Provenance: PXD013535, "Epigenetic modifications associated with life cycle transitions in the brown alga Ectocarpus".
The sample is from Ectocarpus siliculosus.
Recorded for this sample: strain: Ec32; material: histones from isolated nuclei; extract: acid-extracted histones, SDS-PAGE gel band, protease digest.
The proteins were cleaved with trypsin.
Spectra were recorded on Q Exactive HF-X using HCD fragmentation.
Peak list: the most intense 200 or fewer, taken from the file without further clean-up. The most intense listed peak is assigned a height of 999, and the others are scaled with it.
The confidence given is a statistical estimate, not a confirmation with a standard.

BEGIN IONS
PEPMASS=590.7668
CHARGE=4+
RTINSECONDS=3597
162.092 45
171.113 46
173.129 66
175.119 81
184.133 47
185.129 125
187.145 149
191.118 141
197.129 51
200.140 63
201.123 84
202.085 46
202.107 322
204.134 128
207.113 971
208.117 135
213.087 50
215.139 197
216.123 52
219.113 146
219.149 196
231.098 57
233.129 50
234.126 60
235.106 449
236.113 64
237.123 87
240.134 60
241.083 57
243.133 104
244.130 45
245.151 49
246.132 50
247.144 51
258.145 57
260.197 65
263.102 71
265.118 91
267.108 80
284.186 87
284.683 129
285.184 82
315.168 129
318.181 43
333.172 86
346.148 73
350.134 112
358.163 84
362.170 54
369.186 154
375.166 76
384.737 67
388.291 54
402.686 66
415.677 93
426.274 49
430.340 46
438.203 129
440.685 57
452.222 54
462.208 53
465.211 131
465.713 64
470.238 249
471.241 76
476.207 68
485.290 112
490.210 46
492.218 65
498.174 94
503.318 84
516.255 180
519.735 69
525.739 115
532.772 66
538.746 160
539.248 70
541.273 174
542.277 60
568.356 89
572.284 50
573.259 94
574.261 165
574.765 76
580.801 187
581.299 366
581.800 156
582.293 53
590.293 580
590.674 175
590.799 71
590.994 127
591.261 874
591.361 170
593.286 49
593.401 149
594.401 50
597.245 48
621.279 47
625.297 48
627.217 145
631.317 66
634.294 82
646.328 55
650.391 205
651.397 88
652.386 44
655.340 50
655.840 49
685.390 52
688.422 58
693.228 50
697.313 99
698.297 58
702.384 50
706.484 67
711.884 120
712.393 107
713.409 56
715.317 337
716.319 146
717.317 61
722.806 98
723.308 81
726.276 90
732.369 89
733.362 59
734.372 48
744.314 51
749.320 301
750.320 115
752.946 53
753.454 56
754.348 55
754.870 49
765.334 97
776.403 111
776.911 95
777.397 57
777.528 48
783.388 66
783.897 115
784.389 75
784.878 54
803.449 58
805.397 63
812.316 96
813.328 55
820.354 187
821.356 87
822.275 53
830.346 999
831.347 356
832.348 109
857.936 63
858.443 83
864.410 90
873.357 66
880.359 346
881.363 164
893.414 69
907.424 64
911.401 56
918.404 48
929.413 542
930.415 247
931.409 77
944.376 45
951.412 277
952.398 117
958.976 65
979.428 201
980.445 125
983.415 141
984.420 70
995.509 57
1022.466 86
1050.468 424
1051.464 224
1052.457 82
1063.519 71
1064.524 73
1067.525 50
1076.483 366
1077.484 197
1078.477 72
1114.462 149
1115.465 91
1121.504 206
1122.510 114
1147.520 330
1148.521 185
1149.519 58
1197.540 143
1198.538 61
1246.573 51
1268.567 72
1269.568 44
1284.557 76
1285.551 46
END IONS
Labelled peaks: 204.134: y2 +GK, 470.238: y4 +HE, 541.273: y5 +A, 715.317: y6 +C[Propionamide], 358.163: y6 2+, 830.346: y7 +D, 415.677: y7 2+, 929.413: y8 +V, 465.211: y8 2+, 1076.483: y9 +F, 538.746: y9 2+, 1147.520: y10 +A, 574.261: y10 2+, 235.106: b2 +YA, 350.134: b3 +D, 983.415: b8, 492.218: b8 2+, 1114.462: b9 +M, 1284.557: b11 +VA, 315.168: y3-H2O, 452.222: y4-H2O, 697.313: y6-H2O, 698.297: y6-NH3, 911.401: y8-H2O, 207.113: a2, 318.181: internal VAF, 362.170: internal FVD, 498.174: internal DC[Propionamide]AH, 208.117: a2 13C, 236.113: b2 13C, 465.713: y8 2+ 13C, 471.241: y4 13C, 539.248: y9 2+ 13C, 542.277: y5 13C, 574.765: y10 2+ 13C, 716.319: y6 13C, 717.317: y6 13C2, 831.347: y7 13C, 832.348: y7 13C2, 930.415: y8 13C, 984.420: b8 13C, 1077.484: y9 13C, 1115.465: b9 13C, 1148.521: y10 13C, 1149.519: y10 13C2, 1285.551: b11 13C
First choice: YADAYRNEMVAFVDC[Propionamide]AHEGK
Confidence: 90%
Not ruled out: -
Backbone bonds with an ion: 12 of 19 | Species: Ectocarpus siliculosus | Neutral mass: 2359.038 Da